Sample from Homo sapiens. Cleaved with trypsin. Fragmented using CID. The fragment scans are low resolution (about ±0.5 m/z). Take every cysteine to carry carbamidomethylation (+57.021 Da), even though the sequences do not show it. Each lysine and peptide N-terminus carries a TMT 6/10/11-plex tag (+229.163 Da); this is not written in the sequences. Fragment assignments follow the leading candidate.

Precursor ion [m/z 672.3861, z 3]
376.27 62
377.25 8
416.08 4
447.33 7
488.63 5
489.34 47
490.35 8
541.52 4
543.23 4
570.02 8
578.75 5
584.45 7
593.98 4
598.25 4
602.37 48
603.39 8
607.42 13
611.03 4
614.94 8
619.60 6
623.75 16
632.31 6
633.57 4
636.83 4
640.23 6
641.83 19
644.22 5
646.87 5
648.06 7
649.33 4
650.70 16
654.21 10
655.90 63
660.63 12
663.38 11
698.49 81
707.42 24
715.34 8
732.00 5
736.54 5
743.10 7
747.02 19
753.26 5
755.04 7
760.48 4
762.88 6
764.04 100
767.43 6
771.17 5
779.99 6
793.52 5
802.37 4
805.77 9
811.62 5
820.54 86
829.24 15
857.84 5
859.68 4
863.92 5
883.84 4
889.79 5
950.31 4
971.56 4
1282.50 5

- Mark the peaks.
  - 376.27: y1
- 489.34: y2
- 602.37: y3
- 802.37: y5
- 859.68: y6
- 593.98: y9^2
- 829.24: b6
- 578.75: b9^2
- 607.42: b10^2
- 650.70: b11^2
- 707.42: b12^2
- 764.04: b13^2
- 820.54: b14^2
- 570.02: b9-H2O^2
- 641.83: b11-H2O^2
- 698.49: b12-H2O^2 or y4-NH3
- 377.25: y1 iso1
- 490.35: y2 iso1
- 603.39: y3 iso1

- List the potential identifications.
  GIDANEPTEGSILLK
Confidence: 99%
Lower-ranked matches: none